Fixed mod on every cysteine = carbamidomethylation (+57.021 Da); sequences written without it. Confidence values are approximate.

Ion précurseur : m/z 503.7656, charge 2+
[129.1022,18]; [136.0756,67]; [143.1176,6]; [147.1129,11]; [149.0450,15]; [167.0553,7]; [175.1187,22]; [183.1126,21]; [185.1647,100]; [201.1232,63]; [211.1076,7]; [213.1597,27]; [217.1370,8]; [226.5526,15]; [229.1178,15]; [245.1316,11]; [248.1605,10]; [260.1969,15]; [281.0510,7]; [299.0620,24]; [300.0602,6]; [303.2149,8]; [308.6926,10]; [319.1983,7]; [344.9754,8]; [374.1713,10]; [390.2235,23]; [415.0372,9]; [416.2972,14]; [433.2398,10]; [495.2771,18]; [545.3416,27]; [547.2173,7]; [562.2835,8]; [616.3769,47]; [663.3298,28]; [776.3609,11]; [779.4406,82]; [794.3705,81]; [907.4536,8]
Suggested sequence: VIMTENATK - 99%
Modifications: none; Molecular formula: C42H75N11O15S; Precursor mass error: +0.2 ppm; Bond coverage: 8 of 8; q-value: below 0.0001; Observed mass: 1005.517 Da; Order not shown by the fragments: none
Peak labels:
129.1022  y1-H2O+
147.1129  y1+
185.1647  a2+
213.1597  b2+
248.1605  y2+
319.1983  y3+
433.2398  y4+
562.2835  y5+
663.3298  y6+
776.3609  y7-H2O+
794.3705  y7+
907.4536  y8+
Likely also present: EVYAEIKR (2+, m/z 504.28): y1+ 175.1187, b2+ 229.1178, y2+ 303.2149, y3+ 416.2972, y4+ 545.3416, y5+ 616.3769, y6+ 779.4406

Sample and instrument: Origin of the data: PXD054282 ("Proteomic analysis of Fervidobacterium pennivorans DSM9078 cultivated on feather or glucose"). Derived from Fervidobacterium pennivorans DSM 9078. The sample: strain: DSM 9078; genome: CP003260. Proteins were subjected to digestion with trypsin. MS/MS acquired on Orbitrap Exploris 480.